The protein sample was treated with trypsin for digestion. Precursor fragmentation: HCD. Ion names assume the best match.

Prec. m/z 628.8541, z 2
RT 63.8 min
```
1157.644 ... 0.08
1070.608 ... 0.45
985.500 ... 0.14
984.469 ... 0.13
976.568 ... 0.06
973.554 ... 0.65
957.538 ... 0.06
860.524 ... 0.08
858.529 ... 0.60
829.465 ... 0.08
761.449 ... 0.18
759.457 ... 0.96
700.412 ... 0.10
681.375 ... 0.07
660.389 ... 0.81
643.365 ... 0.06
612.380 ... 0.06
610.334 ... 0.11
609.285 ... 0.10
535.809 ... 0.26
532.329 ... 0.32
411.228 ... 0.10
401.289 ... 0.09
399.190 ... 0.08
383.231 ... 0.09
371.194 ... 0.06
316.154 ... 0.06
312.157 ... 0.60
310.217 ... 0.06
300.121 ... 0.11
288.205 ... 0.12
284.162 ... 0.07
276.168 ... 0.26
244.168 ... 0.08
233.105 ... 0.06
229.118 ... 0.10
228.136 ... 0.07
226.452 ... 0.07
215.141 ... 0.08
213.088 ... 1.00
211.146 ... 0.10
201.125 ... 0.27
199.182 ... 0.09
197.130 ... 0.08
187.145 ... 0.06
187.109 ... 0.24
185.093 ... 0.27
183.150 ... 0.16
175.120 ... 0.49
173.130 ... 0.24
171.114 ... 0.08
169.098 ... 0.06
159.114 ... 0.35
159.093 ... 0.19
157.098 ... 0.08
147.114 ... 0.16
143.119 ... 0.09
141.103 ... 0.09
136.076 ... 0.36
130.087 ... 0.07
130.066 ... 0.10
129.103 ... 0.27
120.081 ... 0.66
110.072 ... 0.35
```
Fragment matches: 175.120 is y1 +R, 288.205 is y2 +L, 401.289 is y3 +L, 532.329 is y4 +M, 660.389 is y5 +Q, 759.457 is y6 +V, 858.529 is y7 +V, 973.554 is y8 +D, 1070.608 is y9 +P, 535.809 is y9++, 1157.644 is y10 +S, 187.109 is b2 +VS, 284.162 is b3 +P, 399.190 is b4 +D, 643.365 is y5-NH3, 169.098 is b2-H2O, 159.114 is a2, 371.194 is a4, 157.098 is internal SP-CO, 185.093 is internal SP, 213.088 is internal PD, 228.136 is internal VQ, 300.121 is internal SPD, 312.157 is internal PDV, 411.228 is internal PDVV
Assignment: VSPDVVQMLLR 0.99
PTMs: none
Elemental formula: C55H97N15O16S
Precursor error: -1.7 ppm
Intensity explained: 59%
Bonds covered: 10 of 10
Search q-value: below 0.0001
Measured neutral mass: 1255.694 Da
Order taken from the database: none